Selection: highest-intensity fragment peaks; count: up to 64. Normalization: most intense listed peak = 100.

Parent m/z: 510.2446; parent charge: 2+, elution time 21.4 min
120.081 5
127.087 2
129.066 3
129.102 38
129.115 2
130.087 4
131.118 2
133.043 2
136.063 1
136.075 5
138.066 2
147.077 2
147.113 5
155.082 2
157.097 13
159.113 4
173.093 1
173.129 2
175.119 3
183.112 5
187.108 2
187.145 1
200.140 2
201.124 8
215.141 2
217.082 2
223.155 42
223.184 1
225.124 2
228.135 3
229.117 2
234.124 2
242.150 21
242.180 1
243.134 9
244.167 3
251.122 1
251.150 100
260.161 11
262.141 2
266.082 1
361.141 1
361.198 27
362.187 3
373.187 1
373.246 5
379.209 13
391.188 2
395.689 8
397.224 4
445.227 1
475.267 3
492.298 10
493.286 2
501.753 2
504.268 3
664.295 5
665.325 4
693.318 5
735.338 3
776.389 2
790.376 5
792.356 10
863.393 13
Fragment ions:
- y1, 147.11
- y2, 262.14
- y3, 391.19
- y4, 504.27
- y5, 664.30
- y6, 735.34
- y7, 792.36
- y8, 863.39
- b2, 157.10
- b3, 228.14
- y1-NH3, 130.09
- a2, 129.10
- a3, 200.14
- immonium C(cam), 133.04
Candidates, best first:
1. GVAGAC[+57.0215]LEDK (0.99)
Formula: C41H70N12O16S | Monoisotopic mass: 1018.4753 Da | Error: -0.7 ppm | Cleavages seen: 8 of 9 | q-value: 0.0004 | Neutral mass: 1018.475 Da | Order taken from the database: G1-V2

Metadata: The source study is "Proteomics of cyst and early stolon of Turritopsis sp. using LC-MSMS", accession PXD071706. Proteomic comparison of mechanical injury-induced cysts and early stolons of the immortal jellyfish Turritopsis sp., focusing on extracellular signal sensing and translation initiation. Three biological replicates of each stage were analysed label-free. Proteins were cut into peptides with trypsin. The spectra come from LTQ Orbitrap, and fragmentation was by HCD.